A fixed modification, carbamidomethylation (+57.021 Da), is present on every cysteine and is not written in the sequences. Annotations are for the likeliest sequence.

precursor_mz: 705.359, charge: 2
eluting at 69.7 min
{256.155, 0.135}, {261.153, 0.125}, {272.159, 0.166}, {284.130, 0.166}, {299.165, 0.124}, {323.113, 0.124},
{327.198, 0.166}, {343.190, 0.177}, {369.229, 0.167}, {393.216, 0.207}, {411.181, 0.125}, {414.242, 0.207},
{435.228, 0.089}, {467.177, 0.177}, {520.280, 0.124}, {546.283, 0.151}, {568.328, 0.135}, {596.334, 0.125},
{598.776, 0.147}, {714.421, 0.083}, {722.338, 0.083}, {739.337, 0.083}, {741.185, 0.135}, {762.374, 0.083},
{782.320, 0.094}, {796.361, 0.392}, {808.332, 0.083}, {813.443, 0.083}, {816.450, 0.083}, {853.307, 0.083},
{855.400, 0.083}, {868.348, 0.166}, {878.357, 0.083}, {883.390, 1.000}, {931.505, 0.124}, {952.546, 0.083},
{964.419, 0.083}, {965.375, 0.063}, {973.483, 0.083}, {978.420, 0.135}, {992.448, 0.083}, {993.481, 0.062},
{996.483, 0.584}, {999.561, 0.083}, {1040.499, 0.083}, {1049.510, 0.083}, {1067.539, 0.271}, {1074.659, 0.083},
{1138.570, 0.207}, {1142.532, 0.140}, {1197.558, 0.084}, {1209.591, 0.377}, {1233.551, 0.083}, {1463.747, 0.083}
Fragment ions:
272.16	b3
414.24	b5
596.33	b7-H2O
739.34	y6
796.36	y7
883.39	y8
996.48	y9
1049.51	y10-H2O
1138.57	y11
1209.59	y12
Match: SIAAALSGFSNSER
Reliability: 0.90
Mods: none
Chemical formula: C59H96N18O22
Theoretical neutral mass: 1408.6947 Da
Bonds covered: 6 of 13
Precursor neutral mass: 1408.703 Da

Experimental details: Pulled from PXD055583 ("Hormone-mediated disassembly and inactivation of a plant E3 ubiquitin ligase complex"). Derived from Arabidopsis thaliana. Enzymatic digestion was performed using trypsin. Recorded on TripleTOF 5600.